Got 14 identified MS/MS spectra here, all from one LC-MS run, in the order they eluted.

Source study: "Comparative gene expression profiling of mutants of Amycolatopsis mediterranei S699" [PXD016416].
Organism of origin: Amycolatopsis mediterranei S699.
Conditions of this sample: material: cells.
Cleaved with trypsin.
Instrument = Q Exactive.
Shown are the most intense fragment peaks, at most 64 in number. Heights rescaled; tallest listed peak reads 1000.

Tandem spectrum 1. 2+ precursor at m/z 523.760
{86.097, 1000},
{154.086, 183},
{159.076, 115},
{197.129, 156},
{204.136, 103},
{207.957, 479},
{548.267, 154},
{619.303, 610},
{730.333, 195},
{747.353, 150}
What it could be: {"ADLQASDAAGK": "good, 90%"}
Calculated mass: 1045.5040 Da
Peak identities:
204.14,y2 +GK
548.27,y6
619.30,y7 +A
747.35,y8 +Q
730.33,y8-NH3
159.08,a2
86.10,Imm-L/I

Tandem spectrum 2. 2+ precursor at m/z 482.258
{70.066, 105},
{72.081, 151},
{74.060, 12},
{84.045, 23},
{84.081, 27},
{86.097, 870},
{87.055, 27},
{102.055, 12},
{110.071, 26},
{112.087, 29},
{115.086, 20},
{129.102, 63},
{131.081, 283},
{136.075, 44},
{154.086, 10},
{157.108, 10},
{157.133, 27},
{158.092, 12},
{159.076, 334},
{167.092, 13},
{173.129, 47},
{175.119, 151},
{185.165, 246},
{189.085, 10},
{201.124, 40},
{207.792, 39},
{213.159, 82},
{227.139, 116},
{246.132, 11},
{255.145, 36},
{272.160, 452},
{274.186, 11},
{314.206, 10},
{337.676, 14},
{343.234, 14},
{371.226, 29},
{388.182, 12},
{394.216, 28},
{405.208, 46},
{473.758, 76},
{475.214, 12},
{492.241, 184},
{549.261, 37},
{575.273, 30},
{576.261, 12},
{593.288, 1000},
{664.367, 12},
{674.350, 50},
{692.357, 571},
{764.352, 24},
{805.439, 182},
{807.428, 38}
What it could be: {"SALVTSTER": "firm, 99%"}
Calculated mass: 962.5033 Da
Peak identities:
175.12,y1 +R
405.21,y3 +TE
492.24,y4 +S
593.29,y5 +T
692.36,y6 +V
805.44,y7 +L
159.08,b2 +SA
272.16,b3 +L
371.23,b4 +V
157.11,y1-H2O
158.09,y1-NH3
388.18,y3-NH3
475.21,y4-NH3
575.27,y5-H2O
576.26,y5-NH3
674.35,y6-H2O
337.68,y6-H2O^2
394.22,y7-H2O^2
131.08,a2
343.23,a4
173.13,internal VT-CO
185.17,internal LV-CO
189.09,internal TS
201.12,internal VT
213.16,internal LV
314.21,internal LVT
72.08,Imm-V
74.06,Imm-T
84.05,Imm-E-H2O
86.10,Imm-L/I
102.06,Imm-E
112.09,Imm-R-NH3

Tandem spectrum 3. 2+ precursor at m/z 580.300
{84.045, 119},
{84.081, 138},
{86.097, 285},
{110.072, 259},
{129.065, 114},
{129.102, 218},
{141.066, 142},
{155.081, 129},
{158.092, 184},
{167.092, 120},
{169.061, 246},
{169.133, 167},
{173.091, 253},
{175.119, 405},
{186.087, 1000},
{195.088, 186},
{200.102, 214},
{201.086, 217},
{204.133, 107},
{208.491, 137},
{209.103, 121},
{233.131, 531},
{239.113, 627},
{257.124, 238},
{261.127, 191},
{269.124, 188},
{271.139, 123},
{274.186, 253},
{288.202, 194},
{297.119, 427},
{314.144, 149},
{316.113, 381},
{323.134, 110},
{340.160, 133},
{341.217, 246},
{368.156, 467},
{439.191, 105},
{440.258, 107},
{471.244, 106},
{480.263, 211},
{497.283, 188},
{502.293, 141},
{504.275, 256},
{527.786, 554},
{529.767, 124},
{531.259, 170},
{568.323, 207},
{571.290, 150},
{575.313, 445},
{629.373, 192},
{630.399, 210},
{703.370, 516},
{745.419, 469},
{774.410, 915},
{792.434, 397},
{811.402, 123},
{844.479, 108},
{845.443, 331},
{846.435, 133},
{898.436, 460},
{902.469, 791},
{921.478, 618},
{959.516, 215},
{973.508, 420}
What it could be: {"AEDVDKVEVR": "good, 95%"}
Calculated mass: 1158.5881 Da
Peak identities:
175.12,y1 +R
274.19,y2 +V
502.29,y4 +VE
630.40,y5 +K
745.42,y6 +D
844.48,y7 +V
959.52,y8 +D
480.26,y8^2
201.09,b2 +AE
316.11,b3 +D
158.09,y1-NH3
173.09,a2
571.29,precursor-H2O^2
84.05,Imm-E-H2O
84.08,Imm-K-NH3
Probable co-eluting peptide: ANAGAAQASELR [z=2] - b2 186.09, b3 257.12, y2 288.20, b4 314.14, y4 504.28, y5 575.31, y6 703.37, y7 774.41, y8 845.44, y9 902.47, y10 973.51

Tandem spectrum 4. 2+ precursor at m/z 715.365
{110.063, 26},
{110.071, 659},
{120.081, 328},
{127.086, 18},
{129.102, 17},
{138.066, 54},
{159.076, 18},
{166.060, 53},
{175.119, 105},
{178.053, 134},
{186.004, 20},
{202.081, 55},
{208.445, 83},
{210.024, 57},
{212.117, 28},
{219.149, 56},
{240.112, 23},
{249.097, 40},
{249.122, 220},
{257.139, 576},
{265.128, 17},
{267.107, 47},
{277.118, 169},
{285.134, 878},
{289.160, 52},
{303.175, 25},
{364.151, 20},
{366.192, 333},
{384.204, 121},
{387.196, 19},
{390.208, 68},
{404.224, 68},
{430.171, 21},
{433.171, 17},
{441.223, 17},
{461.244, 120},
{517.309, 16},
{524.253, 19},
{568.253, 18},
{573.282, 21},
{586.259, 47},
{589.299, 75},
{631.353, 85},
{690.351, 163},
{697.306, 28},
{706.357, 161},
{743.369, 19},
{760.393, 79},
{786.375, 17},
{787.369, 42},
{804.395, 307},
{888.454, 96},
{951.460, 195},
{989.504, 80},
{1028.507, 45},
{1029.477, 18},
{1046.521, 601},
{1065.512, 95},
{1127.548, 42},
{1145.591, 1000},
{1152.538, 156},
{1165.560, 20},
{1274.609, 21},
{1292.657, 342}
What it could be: {"HFVGTQENITGAR": "firm, 99%"}
Calculated mass: 1428.7110 Da
Peak identities:
175.12,y1 +R
303.18,y3 +GA
404.22,y4 +T
517.31,y5 +I
631.35,y6 +N
760.39,y7 +E
888.45,y8 +Q
989.50,y9 +T
1046.52,y10 +G
1145.59,y11 +V
1292.66,y12 +F
285.13,b2 +HF
384.20,b3 +V
441.22,b4 +G
1127.55,b10
387.20,y4-NH3
743.37,y7-NH3
1028.51,y10-H2O
366.19,b3-H2O
257.14,a2
706.36,precursor-H2O^2
159.08,internal GT
110.07,Imm-H
120.08,Imm-F
Probable co-eluting peptide: FESNFNTQATNR [z=2] - b2 277.12, y2 289.16, b3 364.15, y3 390.21, y4 461.24, y6 690.35, y7 804.40, y8 951.46, y9 1065.51, y10 1152.54

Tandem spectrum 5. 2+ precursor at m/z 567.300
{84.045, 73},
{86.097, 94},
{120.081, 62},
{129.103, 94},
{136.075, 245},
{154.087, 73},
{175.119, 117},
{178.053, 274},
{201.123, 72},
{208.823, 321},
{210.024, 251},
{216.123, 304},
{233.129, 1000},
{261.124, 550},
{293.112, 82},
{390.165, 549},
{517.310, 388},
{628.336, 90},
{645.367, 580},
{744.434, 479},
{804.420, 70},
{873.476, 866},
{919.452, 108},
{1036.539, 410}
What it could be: {"PYEVQGVVSR": "firm, 99%"}
Calculated mass: 1132.5877 Da
Peak identities:
175.12,y1 +R
517.31,y5
645.37,y6 +Q
744.43,y7 +V
873.48,y8 +E
1036.54,y9 +Y
261.12,b2 +PY
390.17,b3 +E
628.34,y6-NH3
233.13,a2
293.11,internal YE
84.05,Imm-E-H2O
136.08,Imm-Y

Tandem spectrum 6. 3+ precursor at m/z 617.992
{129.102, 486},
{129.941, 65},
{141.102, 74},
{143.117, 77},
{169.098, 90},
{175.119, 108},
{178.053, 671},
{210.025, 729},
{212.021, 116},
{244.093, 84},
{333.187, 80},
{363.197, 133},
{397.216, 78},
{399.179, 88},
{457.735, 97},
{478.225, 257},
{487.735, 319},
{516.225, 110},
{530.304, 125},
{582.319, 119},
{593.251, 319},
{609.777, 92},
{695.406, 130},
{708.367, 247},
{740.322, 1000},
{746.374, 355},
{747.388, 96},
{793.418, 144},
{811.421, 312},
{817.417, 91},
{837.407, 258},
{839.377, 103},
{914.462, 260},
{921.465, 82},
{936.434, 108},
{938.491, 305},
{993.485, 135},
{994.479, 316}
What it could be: {"KPIDQIQDPAESGGLQR": "good, 90%"}
Calculated mass: 1850.9486 Da
Peak identities:
175.12,y1 +R
530.30,y5
746.37,y7 +ES
817.42,y8 +A
914.46,y9 +P
457.74,y9^2
582.32,b5
695.41,b6 +I
938.49,b8 +QD
921.47,b8-NH3
Probable co-eluting peptide: FNHEFLDSAR [z=2] - y3 333.19, b3 399.18, y6 708.37, y7 837.41

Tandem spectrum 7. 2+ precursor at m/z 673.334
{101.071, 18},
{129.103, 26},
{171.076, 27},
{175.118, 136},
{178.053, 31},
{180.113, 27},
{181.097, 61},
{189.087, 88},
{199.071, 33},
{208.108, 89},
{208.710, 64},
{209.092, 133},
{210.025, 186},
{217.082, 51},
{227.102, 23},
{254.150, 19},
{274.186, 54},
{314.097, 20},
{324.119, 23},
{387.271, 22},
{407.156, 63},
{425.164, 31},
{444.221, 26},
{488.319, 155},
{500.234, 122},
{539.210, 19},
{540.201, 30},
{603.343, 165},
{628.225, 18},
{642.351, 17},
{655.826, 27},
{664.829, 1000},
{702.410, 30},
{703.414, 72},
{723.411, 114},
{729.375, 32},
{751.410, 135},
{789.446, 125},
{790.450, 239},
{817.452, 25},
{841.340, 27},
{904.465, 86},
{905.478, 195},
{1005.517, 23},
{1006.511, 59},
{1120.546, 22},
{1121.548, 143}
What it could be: {"QPDTDSVDTLVR": "firm, 99%"}
Calculated mass: 1344.6521 Da
Peak identities:
175.12,y1 +R
274.19,y2 +V
387.27,y3 +L
488.32,y4 +T
603.34,y5 +D
702.41,y6 +V
789.45,y7 +S
904.47,y8 +D
1005.52,y9 +T
1120.55,y10 +D
444.22,y8-NH3^2
208.11,b2-H2O
209.09,b2-NH3
324.12,b3-NH3
425.16,b4-NH3
539.21,b5-H2O
101.07,a1
189.09,internal DT-CO
199.07,internal DT-H2O
217.08,internal DT

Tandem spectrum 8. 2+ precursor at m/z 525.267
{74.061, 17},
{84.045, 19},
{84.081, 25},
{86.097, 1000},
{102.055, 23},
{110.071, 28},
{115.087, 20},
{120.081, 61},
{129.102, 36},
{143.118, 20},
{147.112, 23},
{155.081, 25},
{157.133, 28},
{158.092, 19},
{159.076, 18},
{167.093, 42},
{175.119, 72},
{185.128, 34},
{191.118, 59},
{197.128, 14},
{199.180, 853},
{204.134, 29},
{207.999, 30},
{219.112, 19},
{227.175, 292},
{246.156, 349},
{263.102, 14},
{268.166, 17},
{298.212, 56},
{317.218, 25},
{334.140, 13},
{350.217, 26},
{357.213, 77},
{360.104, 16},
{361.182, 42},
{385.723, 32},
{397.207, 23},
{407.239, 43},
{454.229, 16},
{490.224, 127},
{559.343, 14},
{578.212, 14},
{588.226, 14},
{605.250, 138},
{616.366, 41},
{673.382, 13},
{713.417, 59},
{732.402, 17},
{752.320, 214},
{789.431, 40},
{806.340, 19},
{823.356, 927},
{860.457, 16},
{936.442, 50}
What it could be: {"LIAFDEDAR": "firm, 99%"}
Calculated mass: 1048.5189 Da
Peak identities:
175.12,y1 +R
246.16,y2 +A
361.18,y3 +D
490.22,y4 +E
605.25,y5 +D
752.32,y6 +F
823.36,y7 +A
936.44,y8 +I
227.18,b2 +LI
298.21,b3 +A
158.09,y1-NH3
588.23,y5-NH3
199.18,a2
157.13,internal IA-CO
185.13,internal IA
191.12,internal AF-CO
219.11,internal AF
263.10,internal FD
334.14,internal AFD
360.10,internal DED
84.05,Imm-E-H2O
86.10,Imm-L/I
102.06,Imm-E
120.08,Imm-F

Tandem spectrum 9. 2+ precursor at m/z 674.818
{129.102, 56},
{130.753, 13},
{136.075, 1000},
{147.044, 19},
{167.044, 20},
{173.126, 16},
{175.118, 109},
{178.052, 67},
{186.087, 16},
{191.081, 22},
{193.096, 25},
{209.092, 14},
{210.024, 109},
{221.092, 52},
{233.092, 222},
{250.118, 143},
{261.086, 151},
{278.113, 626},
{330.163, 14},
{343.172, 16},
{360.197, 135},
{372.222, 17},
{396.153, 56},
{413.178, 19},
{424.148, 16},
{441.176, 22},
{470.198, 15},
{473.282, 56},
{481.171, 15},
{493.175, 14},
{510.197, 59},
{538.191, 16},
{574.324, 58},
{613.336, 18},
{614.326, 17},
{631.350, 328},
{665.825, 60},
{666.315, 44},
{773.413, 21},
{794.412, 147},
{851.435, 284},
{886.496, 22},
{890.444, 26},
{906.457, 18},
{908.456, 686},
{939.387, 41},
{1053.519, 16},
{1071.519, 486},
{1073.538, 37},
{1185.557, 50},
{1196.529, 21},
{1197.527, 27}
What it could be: {"YNYGGYGTIGQR": "firm, 99%"}
Calculated mass: 1347.6208 Da
Peak identities:
175.12,y1 +R
360.20,y3 +GQ
473.28,y4 +I
574.32,y5 +T
631.35,y6 +G
794.41,y7 +Y
851.44,y8 +G
908.46,y9 +G
1071.52,y10 +Y
1185.56,y11 +N
278.11,b2 +YN
441.18,b3 +Y
343.17,y3-NH3
613.34,y6-H2O
614.33,y6-NH3
890.44,y9-H2O
261.09,b2-NH3
424.15,b3-NH3
481.17,b4-NH3
538.19,b5-NH3
250.12,a2
413.18,a3
186.09,internal GQ
193.10,internal YG-CO
221.09,internal YG
136.08,Imm-Y

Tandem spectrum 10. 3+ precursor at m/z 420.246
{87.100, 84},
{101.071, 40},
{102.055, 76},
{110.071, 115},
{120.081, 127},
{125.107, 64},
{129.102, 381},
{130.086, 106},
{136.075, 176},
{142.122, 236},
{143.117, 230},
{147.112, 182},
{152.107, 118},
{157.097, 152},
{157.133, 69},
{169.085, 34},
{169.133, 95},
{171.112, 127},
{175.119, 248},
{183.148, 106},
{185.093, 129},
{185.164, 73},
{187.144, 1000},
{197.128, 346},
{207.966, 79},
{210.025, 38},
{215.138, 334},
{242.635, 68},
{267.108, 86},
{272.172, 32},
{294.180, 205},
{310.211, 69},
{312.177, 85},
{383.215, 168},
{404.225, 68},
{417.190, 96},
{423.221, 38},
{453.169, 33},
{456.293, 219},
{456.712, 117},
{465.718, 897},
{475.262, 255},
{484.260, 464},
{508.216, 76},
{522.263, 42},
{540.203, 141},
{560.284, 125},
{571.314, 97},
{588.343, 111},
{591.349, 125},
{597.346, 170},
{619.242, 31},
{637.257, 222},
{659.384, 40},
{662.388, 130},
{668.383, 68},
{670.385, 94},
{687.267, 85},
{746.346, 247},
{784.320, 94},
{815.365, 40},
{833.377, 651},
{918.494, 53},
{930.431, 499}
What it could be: {"KLVSYALTAHR": "firm, 99%"}
Calculated mass: 1257.7194 Da
Peak identities:
175.12,y1 +R
312.18,y2 +H
383.22,y3 +A
484.26,y4 +T
242.64,y4^2
597.35,y5 +L
668.38,y6 +A
591.35,b5
662.39,b6 +A
110.07,Imm-H
136.08,Imm-Y
Probable co-eluting peptide: LTLPSGEHEFK [z=3] - y1 147.11, b2 215.14, y2 294.18, y3 423.22, y4 560.28, y6 746.35, y7 833.38, y8 930.43

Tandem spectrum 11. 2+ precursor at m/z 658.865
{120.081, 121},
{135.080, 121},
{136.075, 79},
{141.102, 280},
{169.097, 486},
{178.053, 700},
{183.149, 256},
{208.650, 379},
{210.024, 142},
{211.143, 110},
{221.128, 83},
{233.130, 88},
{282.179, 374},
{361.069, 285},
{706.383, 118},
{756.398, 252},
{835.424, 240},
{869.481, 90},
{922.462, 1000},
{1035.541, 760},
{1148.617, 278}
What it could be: {"APILSEAEFLAR": "good, 90%"}
Calculated mass: 1315.7136 Da
Peak identities:
706.38,y6
835.42,y7 +E
922.46,y8 +S
1035.54,y9 +L
1148.62,y10 +I
169.10,b2 +AP
282.18,b3 +I
141.10,a2
183.15,internal PI-CO
211.14,internal PI
120.08,Imm-F

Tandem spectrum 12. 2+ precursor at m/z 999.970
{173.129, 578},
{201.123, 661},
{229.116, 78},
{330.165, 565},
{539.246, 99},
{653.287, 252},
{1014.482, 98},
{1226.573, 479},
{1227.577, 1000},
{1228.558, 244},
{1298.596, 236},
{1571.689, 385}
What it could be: {"TVEVGSEAPDFTLNDYNK": "good, 90%"}
Calculated mass: 1997.9218 Da
Peak identities:
539.25,y4
653.29,y5 +N
1014.48,y8 +FTL
1226.57,y10 +PD
201.12,b2 +TV
330.17,b3 +E
173.13,a2
229.12,internal VE

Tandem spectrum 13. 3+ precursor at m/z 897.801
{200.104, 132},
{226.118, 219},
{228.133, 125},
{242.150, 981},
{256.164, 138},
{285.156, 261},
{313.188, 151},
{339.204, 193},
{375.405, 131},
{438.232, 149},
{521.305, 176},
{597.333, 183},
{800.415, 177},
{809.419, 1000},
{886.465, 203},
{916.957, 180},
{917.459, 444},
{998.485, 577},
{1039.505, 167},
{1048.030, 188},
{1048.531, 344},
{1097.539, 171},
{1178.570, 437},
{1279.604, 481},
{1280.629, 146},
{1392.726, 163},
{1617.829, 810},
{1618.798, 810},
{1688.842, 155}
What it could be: {"GLAAQGVVYGSAPQLTYEHLDLNFK": "good, 90%"}
Calculated mass: 2690.3704 Da
Peak identities:
521.31,y4
886.47,y7 +HLD
1178.57,y9 +YE
1392.73,y11 +LT
1617.83,y13 +PQ
809.42,y13^2
1688.84,y14 +A
916.96,y16^2 +GS
998.49,y17^2 +Y
1048.03,y18^2 +V
242.15,b3 +GLA
313.19,b4 +A
597.33,b7 +QGV
800.42,y13-H2O^2
1039.51,y18-NH3^2
200.10,internal AQ
226.12,internal PQ
228.13,internal LN
256.16,internal LAA
285.16,internal QGV
339.20,internal PQL
1048.53,y18^2 M+1

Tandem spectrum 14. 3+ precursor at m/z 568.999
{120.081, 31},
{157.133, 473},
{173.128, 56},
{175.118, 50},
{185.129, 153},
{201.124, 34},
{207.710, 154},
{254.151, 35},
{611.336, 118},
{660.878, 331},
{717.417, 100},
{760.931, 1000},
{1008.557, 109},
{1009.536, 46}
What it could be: {"AISLVGRPLYEAFIR": "good, 90%"}
Calculated mass: 1703.9723 Da
Peak identities:
175.12,y1 +R
1008.56,y8
611.34,y10^2 +GR
660.88,y11^2 +V
717.42,y12^2 +L
760.93,y13^2 +S
185.13,b2 +AI
254.15,b3-H2O
157.13,a2
173.13,internal IS-CO
201.12,internal IS
120.08,Imm-F